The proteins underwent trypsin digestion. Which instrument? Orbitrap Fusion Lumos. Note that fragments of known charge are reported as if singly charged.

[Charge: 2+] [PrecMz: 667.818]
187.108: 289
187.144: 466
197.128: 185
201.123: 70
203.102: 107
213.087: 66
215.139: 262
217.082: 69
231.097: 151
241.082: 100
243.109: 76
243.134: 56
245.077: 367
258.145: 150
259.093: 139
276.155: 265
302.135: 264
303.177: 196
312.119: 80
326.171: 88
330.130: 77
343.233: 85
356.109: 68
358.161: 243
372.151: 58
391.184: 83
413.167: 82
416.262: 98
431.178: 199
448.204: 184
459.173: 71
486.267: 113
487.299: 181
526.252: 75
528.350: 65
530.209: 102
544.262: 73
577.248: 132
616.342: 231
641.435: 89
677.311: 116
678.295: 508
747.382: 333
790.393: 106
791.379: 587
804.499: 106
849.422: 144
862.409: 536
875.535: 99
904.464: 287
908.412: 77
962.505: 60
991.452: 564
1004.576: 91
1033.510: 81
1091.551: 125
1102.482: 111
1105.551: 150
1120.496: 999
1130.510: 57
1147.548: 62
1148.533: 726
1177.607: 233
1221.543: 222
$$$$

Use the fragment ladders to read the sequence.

From precursor m/z 667.818 and charge 2+, the neutral mass comes to 1333.621 Da.

y ladder (C-terminus first), start = water + proton (19.018):
y(n) 303.177: +284.159 = perhaps Q + R (order unknown)
y(n) 416.262: +113.085 = L/I
y(n) 487.299: +71.037 = A
y(n) 616.342: +129.043 = E
y(n) 747.382: +131.040 = M
y(n) 862.409: +115.027 = D
y(n) 991.452: +129.043 = E
y(n) 1120.496: +129.044 = E
y(n) 1221.543: +101.047 = T
From the final y ion to the full peptide (MH+): 113.09 = L/I

These steps get as far as LTEEDMEAL{284.159}, leaving the gaps open. Mass does not tell L from I, so L stands for either.

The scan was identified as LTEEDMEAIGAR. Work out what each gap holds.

GAR accounts for the 284.159 gap (calc. 284.160).
Its calculated mass is 1333.618 Da, and the precursor gives 1333.621.

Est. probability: 99%
Identified fragments: y(10) at 1120.496; y(9) at 991.452; y(8) at 862.409; a(2) at 187.144; y(7) at 747.382; b(2) at 215.139; y(6) at 616.342; y(11) at 1221.543; y(3) at 303.177; b(2)-H2O at 197.128; y(5) at 487.299; y(10)-H2O at 1102.482; y(4) at 416.262; b(3)-H2O at 326.171